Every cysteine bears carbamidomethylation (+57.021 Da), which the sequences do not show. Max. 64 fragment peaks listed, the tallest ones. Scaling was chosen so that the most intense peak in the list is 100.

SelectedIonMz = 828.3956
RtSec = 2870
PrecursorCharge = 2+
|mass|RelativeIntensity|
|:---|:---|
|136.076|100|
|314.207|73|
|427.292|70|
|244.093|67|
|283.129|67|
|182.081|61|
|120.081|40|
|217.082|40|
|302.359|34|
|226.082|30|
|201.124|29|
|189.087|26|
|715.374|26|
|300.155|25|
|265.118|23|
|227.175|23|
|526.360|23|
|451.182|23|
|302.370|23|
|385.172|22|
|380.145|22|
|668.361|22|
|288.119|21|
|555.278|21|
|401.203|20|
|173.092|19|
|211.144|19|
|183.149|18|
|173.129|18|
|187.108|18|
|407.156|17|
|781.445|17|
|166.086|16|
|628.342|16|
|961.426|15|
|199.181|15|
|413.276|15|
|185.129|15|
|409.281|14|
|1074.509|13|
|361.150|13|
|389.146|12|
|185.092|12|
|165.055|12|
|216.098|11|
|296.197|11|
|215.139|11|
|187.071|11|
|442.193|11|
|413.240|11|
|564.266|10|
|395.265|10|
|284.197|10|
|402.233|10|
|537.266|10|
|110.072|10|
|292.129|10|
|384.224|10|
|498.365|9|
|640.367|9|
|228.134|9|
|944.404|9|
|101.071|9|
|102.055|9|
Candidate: ENYPSAEGLLLADTY
Match probability: 0.90
PTMs: none; Elemental formula: C74H110N16O27; Error: +2.4 ppm; Bonds covered: 6 of 14; Precursor neutral mass: 1654.777 Da; Specificity: one end was not made by the enzyme; Order not fixed by the main ion series: E1-N2, P4-L9, L11-D13
Labelled peaks:
102.055  a1
136.076  imm. Y
182.081  y1
216.098  a2
226.082  b2-18
244.093  b2
265.118  y2-18
283.129  y2
284.197  internal GLL
288.119  internal SAE
300.155  internal EGL
380.145  y3-18
385.172  internal PSAE
389.146  b3-18
401.203  internal LADT
407.156  b3
413.240  internal EGLL
442.193  internal PSAEG
451.182  y4-18
555.278  internal PSAEGL
564.266  y5-18
944.404  b9-17
961.426  b9
1074.509  b10

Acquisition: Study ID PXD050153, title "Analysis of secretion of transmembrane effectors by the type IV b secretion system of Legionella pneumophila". The sample material stems from Legionella pneumophila. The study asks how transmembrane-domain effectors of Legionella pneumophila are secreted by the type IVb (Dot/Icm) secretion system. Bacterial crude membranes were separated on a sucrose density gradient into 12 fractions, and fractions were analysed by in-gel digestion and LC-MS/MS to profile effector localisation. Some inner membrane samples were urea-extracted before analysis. Sucrose gradient membrane fractionation into 12 fractions, optional 8 M urea extraction, SDS-PAGE, in-gel trypsin/chymotrypsin digestion; Easy-nLC 1200 reversed phase 57 or 87 min gradient, Q Exactive HF data-dependent HCD. Proteins were digested with trypsin. Tandem mass spectra were obtained by HCD.